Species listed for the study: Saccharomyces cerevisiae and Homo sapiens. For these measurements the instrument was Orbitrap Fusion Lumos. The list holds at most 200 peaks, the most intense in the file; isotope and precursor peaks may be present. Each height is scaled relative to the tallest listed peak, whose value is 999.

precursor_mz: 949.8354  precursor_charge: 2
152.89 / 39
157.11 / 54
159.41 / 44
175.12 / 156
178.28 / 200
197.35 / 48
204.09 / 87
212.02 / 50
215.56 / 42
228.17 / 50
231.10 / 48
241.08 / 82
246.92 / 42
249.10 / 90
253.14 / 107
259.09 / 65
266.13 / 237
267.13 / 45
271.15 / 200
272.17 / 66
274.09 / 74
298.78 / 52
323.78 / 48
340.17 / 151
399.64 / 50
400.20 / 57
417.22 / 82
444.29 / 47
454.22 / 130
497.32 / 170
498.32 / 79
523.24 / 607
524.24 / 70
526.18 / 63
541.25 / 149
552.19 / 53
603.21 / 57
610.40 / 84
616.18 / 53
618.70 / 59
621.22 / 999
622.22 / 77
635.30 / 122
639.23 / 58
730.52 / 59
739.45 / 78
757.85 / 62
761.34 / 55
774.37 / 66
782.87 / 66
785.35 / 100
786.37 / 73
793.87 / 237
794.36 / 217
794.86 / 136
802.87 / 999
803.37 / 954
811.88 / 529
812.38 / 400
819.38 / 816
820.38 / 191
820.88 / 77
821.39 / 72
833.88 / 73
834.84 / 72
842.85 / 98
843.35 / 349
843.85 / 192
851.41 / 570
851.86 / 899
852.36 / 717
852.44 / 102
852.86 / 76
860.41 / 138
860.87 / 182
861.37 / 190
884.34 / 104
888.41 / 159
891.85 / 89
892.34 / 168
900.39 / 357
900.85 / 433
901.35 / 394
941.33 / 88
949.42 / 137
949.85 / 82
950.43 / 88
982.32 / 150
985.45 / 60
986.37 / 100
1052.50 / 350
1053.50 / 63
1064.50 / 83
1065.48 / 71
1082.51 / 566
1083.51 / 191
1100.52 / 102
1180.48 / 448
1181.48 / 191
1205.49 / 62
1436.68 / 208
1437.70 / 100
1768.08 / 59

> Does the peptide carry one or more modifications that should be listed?
Yes; phosphorylation on S3, phosphorylation on S5 and phosphorylation on S8.

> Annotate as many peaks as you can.
y1 175.12; y3 417.22; y5 635.30; y7 819.38; y8 986.37; y10 1180.48; b2 271.15; b4 552.19; y1-H2O 157.11; y3-NH3 400.20; y8-H3PO4 888.41; y9-H3PO4 985.45; y10-H3PO4 1082.51; b2-H2O 253.14; b3-H3PO4 340.17; b4-H3PO4 454.22; b5-H3PO4 621.22; b8-H3PO4 982.32; prec-H3PO4++ 900.85; prec-NH3++ 941.33; prec++ 949.85; b5-H3PO4 13C 622.22; y7 13C 820.38; y7 13C2 821.39; prec-H3PO4++ 13C 901.35; y10-H3PO4 13C 1083.51; y10 13C 1181.48

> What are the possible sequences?
RNS[+79.9663]NS[+79.9663]PPS[+79.9663]PSSMNQR
Reliability: 98%